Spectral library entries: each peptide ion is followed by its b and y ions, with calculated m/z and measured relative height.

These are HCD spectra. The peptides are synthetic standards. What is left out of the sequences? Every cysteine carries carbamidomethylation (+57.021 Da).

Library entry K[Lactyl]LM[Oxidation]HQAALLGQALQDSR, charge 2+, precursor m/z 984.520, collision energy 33
<peaks>
[175.119,32] <y(1)>
[262.151,85] <y(2)>
[314.207,23] <b(2)>
[377.178,9] <y(3)>
[461.243,11] <b(3)>
[505.237,16] <y(4)>
[598.302,9] <b(4)>
[618.321,7] <y(5)>
[689.358,13] <y(6)>
[726.360,21] <b(5)>
[754.402,14] <y(14)^2>
[796.435,10] <b(14)^2>
[797.397,14] <b(6)>
[817.416,11] <y(7)>
[827.920,9] <y(15)^2>
[868.435,15] <b(7)>
[874.438,76] <y(8)>
[981.519,7] <b(8)>
[987.522,60] <y(9)>
[1094.603,11] <b(9)>
[1100.606,45] <y(10)>
[1171.643,57] <y(11)>
[1242.680,100] <y(12)>
[1370.739,53] <y(13)>
[1507.798,27] <y(14)>
</peaks>

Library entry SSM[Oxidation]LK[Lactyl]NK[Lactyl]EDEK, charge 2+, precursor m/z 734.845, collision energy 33
<peaks>
[147.113,28] <y(1)>
[175.071,9] <b(2)>
[276.155,29] <y(2)>
[322.107,47] <b(3)>
[391.182,25] <y(3)>
[435.191,15] <b(4)>
[520.225,25] <y(4)>
[574.296,9] <y(8)^2>
[635.307,8] <b(5)>
[647.813,10] <y(9)^2>
[720.341,37] <y(5)>
[834.384,100] <y(6)>
[1034.500,81] <y(7)>
[1147.584,57] <y(8)>
[1294.620,5] <y(9)>
</peaks>

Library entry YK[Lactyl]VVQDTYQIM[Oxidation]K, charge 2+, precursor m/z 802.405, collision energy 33
<peaks>
[147.113,10] <y(1)>
[294.148,17] <y(2)>
[364.187,100] <b(2)>
[407.232,12] <y(3)>
[463.255,41] <b(3)>
[535.291,7] <y(4)>
[562.324,4] <b(4)>
[698.354,5] <y(5)>
[799.402,7] <y(6)>
[914.429,11] <y(7)>
[1042.487,13] <y(8)>
[1141.556,22] <y(9)>
[1240.624,21] <y(10)>
</peaks>

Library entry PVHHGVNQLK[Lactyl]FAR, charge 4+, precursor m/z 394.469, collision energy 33
<peaks>
[175.119,52] <y(1)>
[197.116,2] <y(3)^2>
[197.128,10] <b(2)>
[236.127,2] <b(4)^2>
[246.156,31] <y(2)>
[247.798,1] <b(7)^3>
[264.638,11] <b(5)^2>
[297.174,3] <y(4)^2>
[314.172,8] <b(6)^2>
[334.187,10] <b(3)>
[371.193,47] <b(7)^2>
[393.224,100] <y(3)>
[435.222,29] <b(8)^2>
[471.246,7] <b(4)>
[491.764,4] <b(9)^2>
[528.268,12] <b(5)>
[593.341,69] <y(4)>
[627.336,16] <b(6)>
[706.425,6] <y(5)>
[741.379,23] <b(7)>
[869.438,13] <b(8)>
</peaks>

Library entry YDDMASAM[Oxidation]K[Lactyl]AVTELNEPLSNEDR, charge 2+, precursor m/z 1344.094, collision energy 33
<peaks>
[175.119,23] <y(1)>
[279.098,4] <b(2)>
[290.146,9] <y(2)>
[394.124,29] <b(3)>
[419.188,17] <y(3)>
[533.231,10] <y(4)>
[596.202,5] <b(5)>
[620.263,20] <y(5)>
[683.234,4] <b(6)>
[733.348,4] <y(6)>
[754.271,5] <b(7)>
[830.400,100] <y(7)>
[901.307,4] <b(8)>
[959.443,21] <y(8)>
[1073.486,30] <y(9)>
[1101.423,3] <b(9)>
[1172.460,2] <b(10)>
[1186.570,32] <y(10)>
[1315.612,22] <y(11)>
[1416.660,56] <y(12)>
[1515.729,31] <y(13)>
[1586.766,28] <y(14)>
[1786.882,8] <y(15)>
[1933.917,3] <y(16)>
</peaks>